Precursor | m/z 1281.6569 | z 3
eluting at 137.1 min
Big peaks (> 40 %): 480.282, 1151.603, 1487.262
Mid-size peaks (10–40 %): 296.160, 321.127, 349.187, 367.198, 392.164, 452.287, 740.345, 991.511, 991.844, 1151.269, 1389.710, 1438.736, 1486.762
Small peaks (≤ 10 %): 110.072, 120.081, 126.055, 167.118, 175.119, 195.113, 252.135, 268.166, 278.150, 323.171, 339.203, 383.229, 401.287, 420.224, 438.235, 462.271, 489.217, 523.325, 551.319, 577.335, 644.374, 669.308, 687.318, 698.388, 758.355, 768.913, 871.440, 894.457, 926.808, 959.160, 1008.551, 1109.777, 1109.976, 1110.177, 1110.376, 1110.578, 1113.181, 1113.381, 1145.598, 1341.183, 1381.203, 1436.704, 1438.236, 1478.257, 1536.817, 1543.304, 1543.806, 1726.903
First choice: (+42.01)-MFAPPTALPPPPPLTSGSLQVAGHPAGSTYSEQDILR
Conf.: strong, 90%
Mods: acetylation on the N-terminus
Monoisotopic mass: 3841.9349 Da
Protein match: Autism susceptibility gene 2 protein (AUTS2, Q8WXX7)
Neutral mass: 3841.949 Da
Stretches of unproven order: M1-F2, P5-T6, P12-H24, P25-E32, Q33-D34
Matched peaks: 480.282 is internal PPTAL; 1487.262 is y29^2 13C; 1151.603 is y34^3 13C; 1486.762 is y29^2; 367.198 is internal APPT; 1389.710 is y27^2; 392.164 is b3; 1438.736 is y28^2 13C; 740.345 is b7-18; 1151.269 is y34^3; 321.127 is b2; 296.160 is internal PPT; 278.150 is internal PPT-18; 1438.236 is y28^2; 120.081 is imm. F; 1436.704 is y13; 1543.806 is y30^2 13C; 489.217 is b4; 401.287 is y3; 758.355 is b7; 669.308 is b6-18; 1341.183 is y26^2; 1543.304 is y30^2; 577.335 is internal PPTALP; 687.318 is b6; 1478.257 is y29-17^2; 871.440 is b8; 175.119 is y1; 110.072 is imm. H; 644.374 is y5; 383.229 is internal PTAL; 1381.203 is y27-17^2

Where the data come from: The specimen is from Homo sapiens. Sample details: strain: U2OS; material: cells; method: Q Exactive HF. The technique used to fragment the peptides was HCD.